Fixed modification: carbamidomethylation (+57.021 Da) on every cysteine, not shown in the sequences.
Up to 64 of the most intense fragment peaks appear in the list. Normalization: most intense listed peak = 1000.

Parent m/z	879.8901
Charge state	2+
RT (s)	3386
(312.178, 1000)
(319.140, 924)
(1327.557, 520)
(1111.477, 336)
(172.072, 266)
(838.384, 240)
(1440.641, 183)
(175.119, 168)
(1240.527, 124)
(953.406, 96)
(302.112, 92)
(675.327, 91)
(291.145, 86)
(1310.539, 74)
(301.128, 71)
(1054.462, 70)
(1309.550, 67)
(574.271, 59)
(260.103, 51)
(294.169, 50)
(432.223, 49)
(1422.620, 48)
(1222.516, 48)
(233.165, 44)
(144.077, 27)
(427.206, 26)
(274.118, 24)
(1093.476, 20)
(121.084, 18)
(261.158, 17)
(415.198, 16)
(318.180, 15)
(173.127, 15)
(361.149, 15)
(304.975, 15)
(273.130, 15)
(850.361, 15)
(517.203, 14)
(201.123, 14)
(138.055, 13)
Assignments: 175.119 y(1) +R, 312.178 y(2) +H, 427.206 y(3) +D, 574.271 y(4) +F, 675.327 y(5) +T, 838.384 y(6) +Y, 953.406 y(7) +D, 1054.462 y(8) +T, 1111.477 y(9) +G, 1240.527 y(10) +E, 1327.557 y(11) +S, 1440.641 y(12) +I, 172.072 b(2) +NG, 319.140 b(3) +F, 432.223 b(4) +I, 294.169 y(2)-H2O, 1093.476 y(9)-H2O, 1222.516 y(10)-H2O, 1309.550 y(11)-H2O, 1310.539 y(11)-NH3, 1422.620 y(12)-H2O, 301.128 b(3)-H2O, 302.112 b(3)-NH3, 415.198 b(4)-NH3, 144.077 a(2), 291.145 a(3), 173.127 internal-IS-CO, 201.123 internal-IS, 233.165 internal-FI-CO, 261.158 internal-FI, 318.180 internal-GFI
Match: NGFISEGTDYTFDHR (99%)
Formula: C77H107N21O27
Calculated monoisotopic mass: 1757.7645 Da
Mass error: +0.6 ppm
Explained intensity: 96%
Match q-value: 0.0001
Precursor neutral mass: 1757.766 Da

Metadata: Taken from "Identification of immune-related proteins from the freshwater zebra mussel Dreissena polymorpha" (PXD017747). Species sampled: Dreissena polymorpha. enzyme=trypsin. The instrument used was Q Exactive HF.